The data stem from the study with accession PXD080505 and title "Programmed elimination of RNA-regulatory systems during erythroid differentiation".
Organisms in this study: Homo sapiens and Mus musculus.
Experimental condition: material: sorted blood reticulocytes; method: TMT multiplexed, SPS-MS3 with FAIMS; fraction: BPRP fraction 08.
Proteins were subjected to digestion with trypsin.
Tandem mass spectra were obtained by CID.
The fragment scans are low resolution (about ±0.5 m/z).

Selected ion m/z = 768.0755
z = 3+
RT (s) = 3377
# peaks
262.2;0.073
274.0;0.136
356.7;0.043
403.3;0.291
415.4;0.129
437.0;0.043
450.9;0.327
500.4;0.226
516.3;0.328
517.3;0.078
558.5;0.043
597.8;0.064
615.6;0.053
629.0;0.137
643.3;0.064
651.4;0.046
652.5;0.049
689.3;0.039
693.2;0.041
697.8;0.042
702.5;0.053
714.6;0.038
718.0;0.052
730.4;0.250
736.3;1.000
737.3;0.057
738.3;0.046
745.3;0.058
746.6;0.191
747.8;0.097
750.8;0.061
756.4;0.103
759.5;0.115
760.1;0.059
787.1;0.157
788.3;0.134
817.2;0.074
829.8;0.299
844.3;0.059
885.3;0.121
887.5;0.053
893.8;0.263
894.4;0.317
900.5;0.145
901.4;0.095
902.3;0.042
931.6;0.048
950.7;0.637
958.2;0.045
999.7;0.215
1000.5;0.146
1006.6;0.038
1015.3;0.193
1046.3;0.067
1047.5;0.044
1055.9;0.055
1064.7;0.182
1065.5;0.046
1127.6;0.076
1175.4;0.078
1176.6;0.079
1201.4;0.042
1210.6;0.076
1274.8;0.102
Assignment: [TMT6plex]-GTGLTAVAVQEDNSDVIEVR, confident, 99%
Mods: a TMT 6/10/11-plex tag on the N-terminus; Formula: C94[13C]4H165N26[15N]O36; Precursor error: +1.4 ppm; Backbone bonds with an ion: 12 of 19; Neutral mass: 2301.205 Da
Fragment assignments: 403.3 (y3 +EVR) | 516.3 (y4 +I) | 931.6 (y8) | 1175.4 (y10 +ED) | 652.5 (y11(2+) +Q) | 958.2 (y18(2+)) | 558.5 (b4) | 415.4 (b7(2+) +TAV) | 900.5 (b8 +A) | 450.9 (b8(2+)) | 500.4 (b9(2+) +V) | 1127.6 (b10 +Q) | 629.0 (b11(2+) +E) | 894.4 (b16(2+)) | 950.7 (b17(2+) +I) | 1015.3 (b18(2+) +E) | 1064.7 (b19(2+) +V) | 643.3 (y11-18(2+)) | 730.4 (y6 or b6) | 787.1 (b14(2+) or y14(2+)) | 999.7 (b9 or y19-18(2+)) | 517.3 (y4 iso1) | 901.4 (b8 iso1)